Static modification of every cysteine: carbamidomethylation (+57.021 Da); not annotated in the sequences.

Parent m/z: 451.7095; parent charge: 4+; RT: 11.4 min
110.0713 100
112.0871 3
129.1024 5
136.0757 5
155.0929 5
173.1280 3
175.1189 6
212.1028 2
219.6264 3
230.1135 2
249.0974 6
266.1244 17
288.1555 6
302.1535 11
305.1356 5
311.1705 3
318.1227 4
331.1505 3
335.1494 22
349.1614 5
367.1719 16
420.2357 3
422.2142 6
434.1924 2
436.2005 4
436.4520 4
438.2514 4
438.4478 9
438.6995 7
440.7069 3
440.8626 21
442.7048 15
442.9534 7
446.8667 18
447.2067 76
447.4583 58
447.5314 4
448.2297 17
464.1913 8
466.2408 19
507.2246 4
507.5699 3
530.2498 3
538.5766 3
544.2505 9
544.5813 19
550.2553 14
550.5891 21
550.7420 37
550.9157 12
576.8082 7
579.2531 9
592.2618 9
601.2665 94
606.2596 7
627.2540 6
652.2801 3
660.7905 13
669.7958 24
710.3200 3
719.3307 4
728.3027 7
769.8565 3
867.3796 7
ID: HQTVHTSERTYECR (99%)
Modified residues: only the fixed ones
Elemental formula: C73H114N26O26S
Mass error: -1.6 ppm
Explained intensity: 75%
Bonds covered: 12 of 13
Identified fragments:
110.0713 100 imm H
112.0871 3 imm R-17
129.1024 5 ?
136.0757 5 imm Y
155.0929 5 ?
173.1280 3 ?
175.1189 6 y1
212.1028 2 internal-QT-18
219.6264 3 ?
230.1135 2 internal-QT
249.0974 6 b2-17
266.1244 17 b2
288.1555 6 ?
302.1535 11 b5^2+
305.1356 5 ?
311.1705 3 ?
318.1227 4 y2-17
331.1505 3 ?
335.1494 22 y2
349.1614 5 b3-18
367.1719 16 b3
420.2357 3 ?
422.2142 6 ?
434.1924 2 y6-17^2+
436.2005 4 ?
436.4520 4 ?
438.2514 4 ?
438.4478 9 ?
438.6995 7 ?
440.7069 3 ?
440.8626 21 ?
442.7048 15 y6^2+
442.9534 7 ?
446.8667 18 y10^3+
447.2067 76 parent-18^4+
447.4583 58 parent-17^4+
447.5314 4 ?
448.2297 17 b4-18
464.1913 8 y3
466.2408 19 b4
507.2246 4 y7^2+
507.5699 3 ?
530.2498 3 b9-17^2+
538.5766 3 ?
544.2505 9 ?
544.5813 19 ?
550.2553 14 ?
550.5891 21 ?
550.7420 37 y8^2+
550.9157 12 ?
576.8082 7 ?
579.2531 9 ?
592.2618 9 y9-18^2+
601.2665 94 y9^2+
606.2596 7 ?
627.2540 6 y4
652.2801 3 ?
660.7905 13 y10-18^2+
669.7958 24 y10^2+
710.3200 3 y11-18^2+
719.3307 4 y11^2+
728.3027 7 y5
769.8565 3 y12^2+
867.3796 7 y6-17

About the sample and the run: Sample details: run type: standard. Fragmentation technique: HCD. Origin: chemical peptide synthesis.